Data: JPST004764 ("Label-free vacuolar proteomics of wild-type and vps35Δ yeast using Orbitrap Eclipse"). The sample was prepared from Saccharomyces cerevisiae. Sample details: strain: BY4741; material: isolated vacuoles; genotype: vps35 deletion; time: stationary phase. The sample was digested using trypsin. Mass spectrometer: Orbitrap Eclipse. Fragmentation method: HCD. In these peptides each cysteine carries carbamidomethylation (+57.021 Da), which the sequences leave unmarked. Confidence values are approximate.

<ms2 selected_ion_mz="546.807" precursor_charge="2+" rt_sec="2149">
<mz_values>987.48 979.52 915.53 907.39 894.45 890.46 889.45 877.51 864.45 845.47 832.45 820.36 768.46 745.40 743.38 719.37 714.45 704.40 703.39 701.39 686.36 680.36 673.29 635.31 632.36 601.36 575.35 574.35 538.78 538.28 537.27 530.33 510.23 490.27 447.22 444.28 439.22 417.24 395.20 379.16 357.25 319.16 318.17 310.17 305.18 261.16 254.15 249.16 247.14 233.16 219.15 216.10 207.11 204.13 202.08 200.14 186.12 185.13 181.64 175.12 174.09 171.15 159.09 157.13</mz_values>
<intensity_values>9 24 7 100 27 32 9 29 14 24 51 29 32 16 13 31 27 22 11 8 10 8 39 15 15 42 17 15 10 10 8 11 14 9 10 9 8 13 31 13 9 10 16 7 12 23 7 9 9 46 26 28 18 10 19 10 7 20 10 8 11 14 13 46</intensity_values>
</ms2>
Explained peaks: 204.13 y2, 261.16 y3, 318.17 y4, 417.24 y5, 530.33 y6, 601.36 y7, 714.45 y8, 877.51 y9, 216.10 b2, 379.16 b3, 832.45 b8, 186.12 y2-18
What it could be:
1. TNYIALVGGGK, probability 99%
Mods: none; Molecular formula: C49H81N13O15; Calculated monoisotopic mass: 1091.5975 Da; Explained intensity: 22%; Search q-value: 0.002; Observed mass: 1091.599 Da